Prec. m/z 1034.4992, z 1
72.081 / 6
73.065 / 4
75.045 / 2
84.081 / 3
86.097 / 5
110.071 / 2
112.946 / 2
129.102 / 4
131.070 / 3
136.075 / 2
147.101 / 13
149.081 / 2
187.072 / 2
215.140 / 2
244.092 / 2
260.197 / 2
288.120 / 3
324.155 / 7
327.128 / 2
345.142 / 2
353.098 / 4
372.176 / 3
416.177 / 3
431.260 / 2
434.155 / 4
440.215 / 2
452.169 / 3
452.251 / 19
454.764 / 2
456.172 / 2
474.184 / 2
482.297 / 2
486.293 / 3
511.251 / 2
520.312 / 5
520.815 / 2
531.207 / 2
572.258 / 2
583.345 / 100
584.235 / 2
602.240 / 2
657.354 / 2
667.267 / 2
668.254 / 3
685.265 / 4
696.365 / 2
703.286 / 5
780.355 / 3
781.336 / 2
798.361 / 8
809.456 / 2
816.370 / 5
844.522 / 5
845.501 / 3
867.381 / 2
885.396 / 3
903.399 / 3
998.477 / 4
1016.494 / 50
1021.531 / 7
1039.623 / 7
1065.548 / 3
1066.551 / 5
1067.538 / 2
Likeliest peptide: GETADQTLSL (very high, 99%)
Molecular formula: C42H71N11O19 | Calculated monoisotopic mass: 1033.4928 Da | Intensity explained: 27% | Backbone bonds with an ion: 7 of 9 | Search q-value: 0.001 | Taxon: Homo sapiens | Precursor neutral mass: 1033.492 Da | Order not fixed by the main ion series: G1-E2, A4-D5
Fragment ions:
72.081 / 6 unknown
73.065 / 4 unknown
75.045 / 2 unknown
84.081 / 3 unknown
86.097 / 5 immonium L/I
110.071 / 2 unknown
112.946 / 2 unknown
129.102 / 4 unknown
131.070 / 3 unknown
136.075 / 2 unknown
147.101 / 13 unknown
149.081 / 2 unknown
187.072 / 2 b2
215.140 / 2 unknown
244.092 / 2 unknown
260.197 / 2 unknown
288.120 / 3 b3
324.155 / 7 unknown
327.128 / 2 internal-DQT-H2O
345.142 / 2 internal-DQT
353.098 / 4 unknown
372.176 / 3 unknown
416.177 / 3 internal-TADQ
431.260 / 2 unknown
434.155 / 4 unknown
440.215 / 2 unknown
452.169 / 3 unknown
452.251 / 19 unknown
454.764 / 2 unknown
456.172 / 2 b5-H2O
474.184 / 2 b5
482.297 / 2 unknown
486.293 / 3 unknown
511.251 / 2 unknown
520.312 / 5 unknown
520.815 / 2 unknown
531.207 / 2 unknown
572.258 / 2 unknown
583.345 / 100 unknown
584.235 / 2 b6-H2O
602.240 / 2 b6
657.354 / 2 unknown
667.267 / 2 unknown
668.254 / 3 unknown
685.265 / 4 unknown
696.365 / 2 unknown
703.286 / 5 b7
780.355 / 3 unknown
781.336 / 2 unknown
798.361 / 8 b8-H2O
809.456 / 2 unknown
816.370 / 5 b8
844.522 / 5 unknown
845.501 / 3 unknown
867.381 / 2 unknown
885.396 / 3 b9-H2O
903.399 / 3 b9
998.477 / 4 unknown
1016.494 / 50 prec-H2O
1021.531 / 7 unknown
1039.623 / 7 unknown
1065.548 / 3 unknown
1066.551 / 5 unknown
1067.538 / 2 unknown

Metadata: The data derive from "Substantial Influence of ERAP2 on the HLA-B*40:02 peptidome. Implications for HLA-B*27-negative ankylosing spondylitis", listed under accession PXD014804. The biological material was derived from Homo sapiens. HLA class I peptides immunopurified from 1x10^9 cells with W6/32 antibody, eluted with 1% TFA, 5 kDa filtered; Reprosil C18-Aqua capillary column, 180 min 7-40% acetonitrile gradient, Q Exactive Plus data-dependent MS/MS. Sample conditions: strain: HMy2.C1R transfected with HLA-B*40:02; material: B lymphoblastoid cells; extract: HLA class I-bound peptides (W6/32 immunoaffinity, acid elution). Take into account that no protease digestion was applied to these peptides. Fragmentation technique: HCD.